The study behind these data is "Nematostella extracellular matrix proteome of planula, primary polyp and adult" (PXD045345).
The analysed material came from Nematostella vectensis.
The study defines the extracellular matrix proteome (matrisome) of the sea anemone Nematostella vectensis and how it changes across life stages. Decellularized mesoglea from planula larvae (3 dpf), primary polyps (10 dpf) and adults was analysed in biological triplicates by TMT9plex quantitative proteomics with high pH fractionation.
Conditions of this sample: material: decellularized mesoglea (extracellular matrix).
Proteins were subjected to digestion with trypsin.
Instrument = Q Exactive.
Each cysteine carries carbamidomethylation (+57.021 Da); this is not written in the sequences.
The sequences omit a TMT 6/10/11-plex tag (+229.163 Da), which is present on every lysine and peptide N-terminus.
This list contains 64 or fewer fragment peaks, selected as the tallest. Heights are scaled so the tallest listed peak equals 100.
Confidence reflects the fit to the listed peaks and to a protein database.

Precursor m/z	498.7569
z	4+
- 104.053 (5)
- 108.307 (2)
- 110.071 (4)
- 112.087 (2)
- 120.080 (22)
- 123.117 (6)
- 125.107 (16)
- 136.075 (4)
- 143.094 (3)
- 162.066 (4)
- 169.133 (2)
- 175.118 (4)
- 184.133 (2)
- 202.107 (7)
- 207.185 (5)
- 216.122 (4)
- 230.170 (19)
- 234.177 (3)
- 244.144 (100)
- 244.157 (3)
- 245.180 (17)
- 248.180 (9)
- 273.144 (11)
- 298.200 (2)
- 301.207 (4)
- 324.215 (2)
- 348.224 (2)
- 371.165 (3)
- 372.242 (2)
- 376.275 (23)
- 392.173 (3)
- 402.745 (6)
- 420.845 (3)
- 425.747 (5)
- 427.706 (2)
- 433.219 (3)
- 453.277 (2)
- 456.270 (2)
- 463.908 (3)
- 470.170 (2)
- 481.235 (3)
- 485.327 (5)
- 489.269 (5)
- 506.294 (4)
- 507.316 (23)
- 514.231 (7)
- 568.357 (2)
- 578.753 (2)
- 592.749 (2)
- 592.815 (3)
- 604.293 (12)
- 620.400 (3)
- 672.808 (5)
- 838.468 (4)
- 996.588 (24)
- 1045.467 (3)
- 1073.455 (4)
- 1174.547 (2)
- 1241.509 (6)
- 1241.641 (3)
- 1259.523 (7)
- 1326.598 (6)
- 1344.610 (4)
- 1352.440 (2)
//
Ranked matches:
* AMGDFGGAVEGLLMK with a calcium ion in place of two protons (+37.947 Da) (unlocalised) (90%)
Source protein: Very long-chain specific acyl-CoA dehydrogenase, mitochondrial (NEMVEDRAFT_v1g226991, A7SA87) | Location: 465-479 | Organism: Nematostella vectensis
Fragment ions:
104.053 M immonium
120.080 F immonium
230.170 tag ion
301.207 b1
376.275 y1
489.269 b3
507.316 y2
592.815 y9++
604.293 b4
620.400 y3
1241.509 b11-H2O
1241.641 y10
1259.523 b11